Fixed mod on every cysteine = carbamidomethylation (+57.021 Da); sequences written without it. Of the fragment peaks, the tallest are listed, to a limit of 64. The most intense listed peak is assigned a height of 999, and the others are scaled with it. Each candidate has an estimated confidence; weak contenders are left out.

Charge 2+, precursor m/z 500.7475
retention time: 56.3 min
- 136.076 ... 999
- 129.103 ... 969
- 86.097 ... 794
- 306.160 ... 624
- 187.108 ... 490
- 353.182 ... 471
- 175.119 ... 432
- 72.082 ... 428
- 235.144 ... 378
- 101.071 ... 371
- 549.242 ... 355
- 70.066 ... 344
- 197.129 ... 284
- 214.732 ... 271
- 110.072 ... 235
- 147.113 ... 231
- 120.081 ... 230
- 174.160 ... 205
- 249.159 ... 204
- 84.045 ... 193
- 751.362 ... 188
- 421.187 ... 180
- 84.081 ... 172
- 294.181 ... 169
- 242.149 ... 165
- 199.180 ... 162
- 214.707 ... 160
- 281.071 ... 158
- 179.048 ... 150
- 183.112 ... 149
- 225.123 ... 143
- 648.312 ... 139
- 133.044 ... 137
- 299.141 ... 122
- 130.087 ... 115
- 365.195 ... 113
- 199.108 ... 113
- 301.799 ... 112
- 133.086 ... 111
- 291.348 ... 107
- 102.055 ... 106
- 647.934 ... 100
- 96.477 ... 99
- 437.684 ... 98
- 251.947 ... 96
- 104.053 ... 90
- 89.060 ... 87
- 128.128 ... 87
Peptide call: [Gln->pyro-Glu]-QLQVQDMR [firm, 99%]
Elemental formula: C41H69N13O14S
Monoisotopic mass: 999.4808 Da
Error: -0.3 ppm
Intensity explained: 37%
Observed mass: 999.480 Da
Explained peaks: [(175.119, "y(1)"), (306.160, "y(2)"), (421.187, "y(3)"), (549.242, "y(4)"), (648.312, "y(5)"), (225.123, "b(2)"), (353.182, "b(3)"), (84.045, "a(1)"), (197.129, "a(2)"), (72.082, "imm. V"), (86.097, "imm. L/I"), (101.071, "imm. Q"), (104.053, "imm. M")]

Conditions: Organisms in this study: Bos taurus and Mus musculus. Sample details: material: retina serial section; section number: 1. Digestion: trypsin. Run on Q Exactive HF, fragmented with HCD.